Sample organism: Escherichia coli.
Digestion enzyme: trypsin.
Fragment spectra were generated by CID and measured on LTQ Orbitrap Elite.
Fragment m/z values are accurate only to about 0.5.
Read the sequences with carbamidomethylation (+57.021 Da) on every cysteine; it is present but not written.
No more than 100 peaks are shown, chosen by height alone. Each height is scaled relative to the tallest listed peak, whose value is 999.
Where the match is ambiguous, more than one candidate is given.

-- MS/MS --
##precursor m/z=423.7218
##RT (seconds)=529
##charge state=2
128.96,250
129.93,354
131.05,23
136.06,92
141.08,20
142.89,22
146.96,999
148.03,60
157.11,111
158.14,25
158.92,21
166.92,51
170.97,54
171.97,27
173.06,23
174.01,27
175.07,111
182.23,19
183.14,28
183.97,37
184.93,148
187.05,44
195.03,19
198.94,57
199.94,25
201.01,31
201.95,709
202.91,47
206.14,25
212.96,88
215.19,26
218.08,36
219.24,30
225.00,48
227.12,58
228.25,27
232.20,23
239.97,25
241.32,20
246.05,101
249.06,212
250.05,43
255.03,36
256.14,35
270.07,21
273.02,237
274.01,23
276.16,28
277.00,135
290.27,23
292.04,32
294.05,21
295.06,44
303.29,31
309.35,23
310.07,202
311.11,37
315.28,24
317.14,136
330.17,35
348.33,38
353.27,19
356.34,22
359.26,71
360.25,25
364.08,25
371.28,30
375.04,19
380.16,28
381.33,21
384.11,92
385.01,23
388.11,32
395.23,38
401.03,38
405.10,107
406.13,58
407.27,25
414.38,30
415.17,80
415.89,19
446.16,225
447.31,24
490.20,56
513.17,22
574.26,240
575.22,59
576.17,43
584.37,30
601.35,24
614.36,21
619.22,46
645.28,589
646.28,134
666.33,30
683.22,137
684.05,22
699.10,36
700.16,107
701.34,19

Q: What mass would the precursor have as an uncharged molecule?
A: 845.429 Da, where the mass equals 2 times (m/z − 1.00728).

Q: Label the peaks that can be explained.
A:
ion	m/z
y1 +K	146.96
y2 +V	246.05
y3 +A	317.14
y4 +E	446.16
y5 +Q	574.26
y6 +A	645.28
b2 +SN	201.95
b3 +A	273.02
b4 +Q	401.03
b7 +EAV	700.16
y1-H2O	128.96
b2-H2O	183.97
b2-NH3	184.93
b3-H2O	255.03
b4-NH3	384.11
b7-NH3	683.22
a2	174.01
b4-NH3 M+1	385.01
y4 M+1	447.31
y5 M+1	575.22
y6 M+1	646.28
b7-NH3 M+1	684.05
b7 M+1	701.34

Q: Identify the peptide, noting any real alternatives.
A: SNAQEAVK
Est. probability: 0.99

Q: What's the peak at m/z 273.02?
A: The peak at m/z 273.02 comes from b3, that is, the first 3 residues (SNA), charge 1+.

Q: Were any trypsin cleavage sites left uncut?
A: None present.

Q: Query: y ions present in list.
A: y1, y2, y3, y4, y5 and y6.

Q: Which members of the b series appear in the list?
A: b2, b3, b4 and b7.